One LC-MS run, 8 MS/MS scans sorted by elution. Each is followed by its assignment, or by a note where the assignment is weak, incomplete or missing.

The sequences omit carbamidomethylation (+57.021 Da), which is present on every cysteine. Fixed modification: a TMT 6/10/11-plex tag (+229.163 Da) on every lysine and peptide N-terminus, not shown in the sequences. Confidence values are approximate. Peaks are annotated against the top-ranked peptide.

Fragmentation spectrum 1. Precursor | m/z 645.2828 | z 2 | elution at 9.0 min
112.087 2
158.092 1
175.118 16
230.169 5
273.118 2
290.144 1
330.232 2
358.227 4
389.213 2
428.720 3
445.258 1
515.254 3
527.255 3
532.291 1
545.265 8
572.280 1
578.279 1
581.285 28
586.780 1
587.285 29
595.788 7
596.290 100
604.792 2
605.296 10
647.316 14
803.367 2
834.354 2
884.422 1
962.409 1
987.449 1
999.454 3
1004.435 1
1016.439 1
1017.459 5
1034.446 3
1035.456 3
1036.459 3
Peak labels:
* 175.118 = y1
* 290.144 = y2
* 389.213 = y3
* 358.227 = b1
* 445.258 = b2
* 532.291 = b3
* 647.316 = b4
* 158.092 = y1-NH3
* 273.118 = y2-NH3
* 545.265 = y5-H3PO4
* 834.354 = y8-H3PO4
* 803.367 = b6-H3PO4
* 1017.459 = b8-H3PO4
* 330.232 = a1
* 596.290 = precursor-H3PO4++
* 112.087 = imm(R-NH3)
* 230.169 = cleaved tag
Sequence: QSSDS(+79.97)SVDR 0.55; alternatively QSSDSS(+79.97)VDR 0.45
The doubt is over which residue is modified.
Organism: Danio rerio

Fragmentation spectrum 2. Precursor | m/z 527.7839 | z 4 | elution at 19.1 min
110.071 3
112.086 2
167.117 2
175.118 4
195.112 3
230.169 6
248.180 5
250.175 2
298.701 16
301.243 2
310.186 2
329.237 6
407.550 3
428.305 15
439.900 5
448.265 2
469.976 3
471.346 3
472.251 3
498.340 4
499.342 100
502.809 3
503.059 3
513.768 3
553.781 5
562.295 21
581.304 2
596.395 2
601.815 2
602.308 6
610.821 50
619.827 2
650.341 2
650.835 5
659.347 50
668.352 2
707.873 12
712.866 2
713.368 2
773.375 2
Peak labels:
* 175.118 = y1
* 329.237 = b1
* 428.305 = b2
* 499.342 = b3
* 596.395 = b4
* 773.375 = y7-H3PO4
* 513.768 = y9-H3PO4++
* 562.295 = y10-H3PO4++
* 610.821 = y11-H3PO4++
* 659.347 = y12-H3PO4++
* 707.873 = y13-H3PO4++
* 301.243 = a1
* 471.346 = a3
* 167.117 = int(PP-CO)
* 195.112 = int(PP)
* 448.265 = int(PPPR)
* 110.071 = imm(H)
* 112.086 = imm(R-NH3)
* 230.169 = cleaved tag
Sequence: VVAPPPPPPRPHAS(+79.97)HSR 0.60; alternatively VVAPPPPPPRPHASHS(+79.97)R 0.40
The doubt is over which residue is modified.
Organism: Danio rerio

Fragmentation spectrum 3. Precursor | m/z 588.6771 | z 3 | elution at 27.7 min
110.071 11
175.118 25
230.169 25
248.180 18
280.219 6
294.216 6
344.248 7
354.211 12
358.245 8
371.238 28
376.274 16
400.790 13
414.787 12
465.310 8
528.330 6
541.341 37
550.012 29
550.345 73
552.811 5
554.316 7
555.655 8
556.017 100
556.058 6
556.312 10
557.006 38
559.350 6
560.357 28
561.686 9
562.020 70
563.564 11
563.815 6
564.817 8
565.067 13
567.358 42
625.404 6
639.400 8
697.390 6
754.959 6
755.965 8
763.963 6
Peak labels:
* 175.118 = y1
* 371.238 = y3
* 567.358 = y5
* 294.216 = b1++
* 358.245 = b2++
* 414.787 = b3++
* 465.310 = b4++
* 697.390 = b8++
* 354.211 = y3-NH3
* 550.345 = b6-H3PO4++
* 556.017 = precursor-H3PO4+++
* 230.169 = cleaved tag
Sequence: KQITTS(+79.97)PVPVR 0.90; alternatively KQITT(+79.97)SPVPVR 0.05
The doubt is over which residue is modified.
Matched intensity: 46%; Cleavages seen: 7 of 10; Organism: Danio rerio

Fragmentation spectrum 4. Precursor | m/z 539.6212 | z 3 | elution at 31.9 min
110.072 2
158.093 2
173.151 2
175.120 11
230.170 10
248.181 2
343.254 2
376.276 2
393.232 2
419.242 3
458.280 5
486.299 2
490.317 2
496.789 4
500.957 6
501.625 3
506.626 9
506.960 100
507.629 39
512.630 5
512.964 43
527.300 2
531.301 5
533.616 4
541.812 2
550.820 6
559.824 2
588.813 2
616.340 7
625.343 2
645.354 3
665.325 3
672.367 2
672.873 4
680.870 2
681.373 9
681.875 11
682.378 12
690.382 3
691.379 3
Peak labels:
* 175.120 = y1
* 419.242 = y3
* 496.789 = y6++
* 343.254 = b1
* 458.280 = b2
* 665.325 = b7++
* 158.093 = y1-NH3
* 531.301 = y7-H3PO4++
* 588.813 = y8-H3PO4++
* 527.300 = b3-H3PO4
* 486.299 = b5-H3PO4++
* 550.820 = b6-H3PO4++
* 616.340 = b7-H3PO4++
* 672.873 = b8-H3PO4++
* 506.960 = precursor-H3PO4+++
* 533.616 = precursor-H2O+++
* 230.170 = cleaved tag
Sequence: LDS(+79.97)KSEMLR 0.95; alternatively LDSKS(+79.97)EMLR 0.05
The doubt is over which residue is modified.
Matched intensity: 51%; Cleavages seen: 6 of 8; Organism: Danio rerio

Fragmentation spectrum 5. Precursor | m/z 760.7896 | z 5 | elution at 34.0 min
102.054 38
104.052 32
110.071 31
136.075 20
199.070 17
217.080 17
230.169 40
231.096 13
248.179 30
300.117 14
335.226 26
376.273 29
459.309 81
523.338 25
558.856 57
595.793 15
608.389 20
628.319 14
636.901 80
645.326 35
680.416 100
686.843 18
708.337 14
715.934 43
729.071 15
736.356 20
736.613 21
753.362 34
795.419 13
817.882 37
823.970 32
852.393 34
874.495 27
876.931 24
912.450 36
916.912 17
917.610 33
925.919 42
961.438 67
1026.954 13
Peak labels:
* 376.273 = y1
* 917.610 = y4
* 459.309 = y4++
* 523.338 = y5++
* 558.856 = y6++
* 608.389 = y7++
* 636.901 = y8++
* 680.416 = y9++
* 715.934 = y10++
* 823.970 = y12++
* 874.495 = y13++
* 595.793 = b6++
* 645.326 = b7++
* 753.362 = b9++
* 817.882 = b10++
* 925.919 = b12++
* 961.438 = b13++
* 1026.954 = b14++
* 686.843 = b8-H2O++
* 852.393 = b11-H2O++
* 876.931 = b12-H3PO4++
* 916.912 = b12-H2O++
* 912.450 = b13-H3PO4++
* 199.070 = int(TD-H2O)
* 217.080 = int(TD)
* 231.096 = int(TE)
* 102.054 = imm(E)
* 104.052 = imm(M)
* 136.075 = imm(Y)
* 230.169 = cleaved tag
Sequence: SKGS(+79.97)YEVTDESEAMTESASGVAQPSKK 0.45; alternatively S(+79.97)KGSYEVTDESEAMTESASGVAQPSKK 0.45; alternatively SKGSY(+79.97)EVTDESEAMTESASGVAQPSKK 0.10
The doubt is over which residue is modified.
Organism: Danio rerio

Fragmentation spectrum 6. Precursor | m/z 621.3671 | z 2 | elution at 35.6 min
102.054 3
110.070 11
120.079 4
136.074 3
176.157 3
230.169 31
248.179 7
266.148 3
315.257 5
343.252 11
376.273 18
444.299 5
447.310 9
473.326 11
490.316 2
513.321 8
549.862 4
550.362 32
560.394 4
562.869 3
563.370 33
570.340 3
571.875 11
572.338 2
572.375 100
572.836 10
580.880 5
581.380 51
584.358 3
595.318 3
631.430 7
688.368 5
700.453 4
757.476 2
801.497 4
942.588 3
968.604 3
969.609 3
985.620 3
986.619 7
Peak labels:
* 376.273 = y1
* 447.310 = y2
* 560.394 = y3
* 631.430 = y4
* 343.252 = b1
* 444.299 = b2
* 700.453 = y5-H3PO4
* 801.497 = y6-H3PO4
* 513.321 = b3-H3PO4
* 584.358 = b4-H3PO4
* 315.257 = a1
* 572.375 = precursor-H3PO4++
* 230.169 = cleaved tag
Sequence: LTS(+79.97)AIAK 0.99
Matched intensity: 47%; Cleavages seen: 6 of 6; Organism: Danio rerio

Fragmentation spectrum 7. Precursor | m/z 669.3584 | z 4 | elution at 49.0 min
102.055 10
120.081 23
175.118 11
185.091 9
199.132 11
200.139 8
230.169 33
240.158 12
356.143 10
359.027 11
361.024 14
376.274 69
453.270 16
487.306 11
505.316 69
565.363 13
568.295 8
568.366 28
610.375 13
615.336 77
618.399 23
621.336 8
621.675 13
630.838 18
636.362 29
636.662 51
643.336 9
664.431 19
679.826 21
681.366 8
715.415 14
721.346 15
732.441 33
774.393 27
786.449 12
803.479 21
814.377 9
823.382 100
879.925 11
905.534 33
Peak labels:
* 376.274 = y1
* 505.316 = y2
* 618.399 = y3
* 732.441 = y4
* 803.479 = y5
* 565.363 = b3
* 664.431 = b4
* 679.826 = b10++
* 823.382 = b13++
* 879.925 = b14++
* 487.306 = y2-H2O
* 715.415 = y4-NH3
* 786.449 = y5-NH3
* 905.534 = b7-H3PO4
* 453.270 = b7-H3PO4++
* 630.838 = b10-H3PO4++
* 681.366 = b11-H3PO4++
* 721.346 = b11-H2O++
* 774.393 = b13-H3PO4++
* 814.377 = b13-H2O++
* 356.143 = int(PEE)
* 102.055 = imm(E)
* 230.169 = cleaved tag
Sequence: VHVVTGT(+79.97)PEETADLLANLEK 0.80; alternatively VHVVT(+79.97)GTPEETADLLANLEK 0.20
The doubt is over which residue is modified.
Organism: Danio rerio

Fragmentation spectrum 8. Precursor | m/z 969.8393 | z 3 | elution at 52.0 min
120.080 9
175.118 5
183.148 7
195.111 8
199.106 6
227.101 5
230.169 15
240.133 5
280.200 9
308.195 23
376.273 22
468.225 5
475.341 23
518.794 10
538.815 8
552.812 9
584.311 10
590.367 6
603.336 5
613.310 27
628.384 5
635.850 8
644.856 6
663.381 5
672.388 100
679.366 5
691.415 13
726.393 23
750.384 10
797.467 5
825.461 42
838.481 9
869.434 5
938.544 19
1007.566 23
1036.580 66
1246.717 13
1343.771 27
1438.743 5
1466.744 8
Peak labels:
* 376.273 = y1
* 475.341 = y2
* 590.367 = y3
* 691.415 = y4
* 838.481 = y5
* 1036.580 = y7
* 518.794 = y7++
* 1246.717 = y9
* 1343.771 = y10
* 672.388 = y10++
* 613.310 = b5
* 726.393 = b6
* 825.461 = b7
* 938.544 = b8
* 663.381 = y10-H2O++
* 1007.566 = b9-H3PO4
* 1466.744 = b13-H3PO4
* 797.467 = a7
* 195.111 = int(PP)
* 199.106 = int(PT)
* 308.195 = int(PPL)
* 468.225 = int(CPPL)
* 120.080 = imm(F)
* 230.169 = cleaved tag
Sequence: GGPGDLVIS(+79.97)PTTCPPLPTFTDVK 0.98
Matched intensity: 83%; Cleavages seen: 12 of 22; Organism: Danio rerio

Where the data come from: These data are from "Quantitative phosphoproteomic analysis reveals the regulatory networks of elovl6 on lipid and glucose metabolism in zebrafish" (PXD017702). Material from Danio rerio was analysed. Liver lysis in 8 M urea, trypsin digestion, TMT labelling and pooling, high-pH reverse-phase fractionation into 6 fractions, IMAC phosphopeptide enrichment; nanoLC (EASY-nLC 1000) Q Exactive Plus DDA, HCD. Sample details: material: liver; extract: IMAC phosphopeptide enrichment; tmt mix: wild type and elovl6 knockout livers. Digestion enzyme: trypsin. Which instrument and fragmentation? Q Exactive Plus and HCD.